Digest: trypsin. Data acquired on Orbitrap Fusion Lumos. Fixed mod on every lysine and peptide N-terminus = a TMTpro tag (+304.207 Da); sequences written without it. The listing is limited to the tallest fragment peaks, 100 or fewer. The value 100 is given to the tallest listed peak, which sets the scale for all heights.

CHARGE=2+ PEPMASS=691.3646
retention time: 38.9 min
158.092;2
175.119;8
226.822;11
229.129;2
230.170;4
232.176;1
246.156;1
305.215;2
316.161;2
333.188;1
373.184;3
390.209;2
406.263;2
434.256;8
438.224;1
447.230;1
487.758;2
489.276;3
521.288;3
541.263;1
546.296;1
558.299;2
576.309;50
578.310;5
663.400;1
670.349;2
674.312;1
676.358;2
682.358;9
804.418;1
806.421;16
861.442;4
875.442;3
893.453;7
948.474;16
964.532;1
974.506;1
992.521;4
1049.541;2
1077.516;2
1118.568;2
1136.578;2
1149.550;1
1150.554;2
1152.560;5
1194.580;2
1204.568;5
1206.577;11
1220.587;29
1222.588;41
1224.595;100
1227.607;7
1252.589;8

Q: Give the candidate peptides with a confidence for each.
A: {"ESGIDSVGSAR": "99%"}

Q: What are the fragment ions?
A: 158.092: y1-NH3 | 175.119: y1 | 229.129: y2-NH3 | 246.156: y2 | 305.215: tag ion | 316.161: y3-NH3 | 333.188: y3 | 373.184: y4-NH3 | 390.209: y4 | 406.263: a1 | 434.256: b1 | 489.276: y5 | 521.288: b2 | 558.299: y6-H2O | 576.309: y6 | 578.310: b3 | 674.312: y7-NH3 | 682.358: parent-H2O²⁺ | 804.418: y8 | 806.421: b5 | 861.442: y9 | 875.442: b6-H2O | 893.453: b6 | 948.474: y10 | 964.532: a7 | 974.506: b7-H2O | 992.521: b7 | 1049.541: b8 | 1118.568: b9-H2O | 1136.578: b9

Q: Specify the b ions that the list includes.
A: b1, b2, b3, b5, b6, b7, b8 and b9.